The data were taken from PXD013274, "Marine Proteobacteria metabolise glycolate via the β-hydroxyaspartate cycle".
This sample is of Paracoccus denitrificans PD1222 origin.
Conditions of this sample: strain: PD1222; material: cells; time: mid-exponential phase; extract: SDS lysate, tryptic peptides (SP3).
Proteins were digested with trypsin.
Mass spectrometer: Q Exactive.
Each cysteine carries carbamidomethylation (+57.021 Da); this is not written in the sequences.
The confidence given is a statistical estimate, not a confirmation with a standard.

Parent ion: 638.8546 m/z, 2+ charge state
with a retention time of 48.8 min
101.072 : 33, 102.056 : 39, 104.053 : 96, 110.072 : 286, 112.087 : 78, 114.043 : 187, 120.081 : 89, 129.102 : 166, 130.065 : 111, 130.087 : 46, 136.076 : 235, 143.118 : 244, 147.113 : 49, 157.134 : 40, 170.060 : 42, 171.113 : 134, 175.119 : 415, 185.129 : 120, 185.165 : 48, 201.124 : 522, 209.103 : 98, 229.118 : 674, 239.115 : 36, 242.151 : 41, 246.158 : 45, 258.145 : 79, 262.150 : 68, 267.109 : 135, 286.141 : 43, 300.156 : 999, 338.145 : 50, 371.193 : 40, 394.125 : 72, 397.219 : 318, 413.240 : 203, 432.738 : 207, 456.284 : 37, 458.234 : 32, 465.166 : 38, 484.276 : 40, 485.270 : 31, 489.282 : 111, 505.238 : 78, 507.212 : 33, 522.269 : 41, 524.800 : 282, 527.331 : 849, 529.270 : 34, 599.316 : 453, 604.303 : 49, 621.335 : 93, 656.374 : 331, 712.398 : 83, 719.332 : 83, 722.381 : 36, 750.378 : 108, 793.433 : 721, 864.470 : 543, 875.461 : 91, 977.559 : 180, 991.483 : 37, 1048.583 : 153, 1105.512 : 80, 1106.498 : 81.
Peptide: DIALAHEPALAR (prob. 0.99)
Mods: none
Elemental formula: C56H93N17O17
Monoisotopic mass: 1275.6935 Da
Mass error: +0.9 ppm
Cleavages seen: 8 of 11
Protein match: Aminopeptidase N (Pden_4053, A1B9C5)
Location: 625-636
Species: Paracoccus denitrificans
Stretches of unproven order: D1-I2, P8-L10
Marked peaks: y1 (175.119), y2 (246.158), y5 (527.331), y6 (656.374), y7 (793.433), y7++ (397.219), y8 (864.470), y8++ (432.738), y9 (977.559), y9++ (489.282), y10 (1048.583), y10++ (524.800), b2 (229.118), b3 (300.156), b4 (413.240), b5 (484.276), b6 (621.335), b7 (750.378), a2 (201.124), a5 (456.284), a7 (722.381), int. IA-CO (157.134), int. IA (185.129), int. AH (209.103), int. HE-CO (239.115), int. HE (267.109), int. AHE (338.145), imm. E (102.056), imm. H (110.072), imm. R-NH3 (112.087)